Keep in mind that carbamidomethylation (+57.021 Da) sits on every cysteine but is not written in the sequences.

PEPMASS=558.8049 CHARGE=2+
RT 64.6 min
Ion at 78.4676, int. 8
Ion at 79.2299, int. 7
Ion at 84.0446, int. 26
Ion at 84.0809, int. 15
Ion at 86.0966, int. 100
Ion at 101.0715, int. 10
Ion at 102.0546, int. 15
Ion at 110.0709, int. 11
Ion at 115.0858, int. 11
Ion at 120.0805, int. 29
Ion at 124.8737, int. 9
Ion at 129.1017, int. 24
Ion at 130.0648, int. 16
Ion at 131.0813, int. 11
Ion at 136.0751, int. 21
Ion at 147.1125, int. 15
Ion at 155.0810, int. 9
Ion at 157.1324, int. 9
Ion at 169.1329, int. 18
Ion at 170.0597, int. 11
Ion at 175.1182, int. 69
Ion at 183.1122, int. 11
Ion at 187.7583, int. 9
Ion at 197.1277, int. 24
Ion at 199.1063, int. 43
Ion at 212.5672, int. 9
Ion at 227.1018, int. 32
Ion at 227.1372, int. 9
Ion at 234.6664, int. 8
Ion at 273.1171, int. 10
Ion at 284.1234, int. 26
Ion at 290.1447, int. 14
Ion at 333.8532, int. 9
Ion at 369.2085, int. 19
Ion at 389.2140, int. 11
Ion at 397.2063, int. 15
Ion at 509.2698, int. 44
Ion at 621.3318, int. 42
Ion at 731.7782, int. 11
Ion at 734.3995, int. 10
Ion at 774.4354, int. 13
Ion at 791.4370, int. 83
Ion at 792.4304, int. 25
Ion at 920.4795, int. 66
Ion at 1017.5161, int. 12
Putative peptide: VPEGLFALDR (confident, 99%)
Modifications: none
Intensity explained: 67%
Cleavages seen: 6 of 9
Protein match: Putative Patatin-like phospholipase (NITMOv2_3043, A0A0K2GER8)
Stretches of unproven order: G4-L5, F6-L8
Marked peaks:
Ion at 78.4676, int. 8 ?
Ion at 79.2299, int. 7 ?
Ion at 84.0446, int. 26 Imm-E-H2O
Ion at 84.0809, int. 15 ?
Ion at 86.0966, int. 100 Imm-L/I
Ion at 101.0715, int. 10 ?
Ion at 102.0546, int. 15 Imm-E
Ion at 110.0709, int. 11 ?
Ion at 115.0858, int. 11 ?
Ion at 120.0805, int. 29 Imm-F
Ion at 124.8737, int. 9 ?
Ion at 129.1017, int. 24 ?
Ion at 130.0648, int. 16 ?
Ion at 131.0813, int. 11 ?
Ion at 136.0751, int. 21 ?
Ion at 147.1125, int. 15 ?
Ion at 155.0810, int. 9 ?
Ion at 157.1324, int. 9 ?
Ion at 169.1329, int. 18 a2
Ion at 170.0597, int. 11 ?
Ion at 175.1182, int. 69 y1
Ion at 183.1122, int. 11 ?
Ion at 187.7583, int. 9 ?
Ion at 197.1277, int. 24 b2
Ion at 199.1063, int. 43 internal PE-CO
Ion at 212.5672, int. 9 ?
Ion at 227.1018, int. 32 internal PE
Ion at 227.1372, int. 9 ?
Ion at 234.6664, int. 8 ?
Ion at 273.1171, int. 10 y2-NH3
Ion at 284.1234, int. 26 internal PEG
Ion at 290.1447, int. 14 y2
Ion at 333.8532, int. 9 ?
Ion at 369.2085, int. 19 ?
Ion at 389.2140, int. 11 internal GLFA
Ion at 397.2063, int. 15 internal PEGL
Ion at 509.2698, int. 44 y9(2+)
Ion at 621.3318, int. 42 y5
Ion at 731.7782, int. 11 ?
Ion at 734.3995, int. 10 ?
Ion at 774.4354, int. 13 ?
Ion at 791.4370, int. 83 y7
Ion at 792.4304, int. 25 ?
Ion at 920.4795, int. 66 y8
Ion at 1017.5161, int. 12 ?

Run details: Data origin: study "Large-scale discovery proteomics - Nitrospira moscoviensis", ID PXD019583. The sample material stems from Nitrospira moscoviensis. Sample conditions: run type: fraction series; strain: M-1; genome: NZ_CP011801.1; material: cells; medium: NOB mineral salts medium with nitrite; setting: membrane bioreactor, steady state; extract: soluble protein fraction, high pH reversed-phase fractionated; fraction: high pH fraction 5. Digestion protease: trypsin. Data acquired on Q Exactive.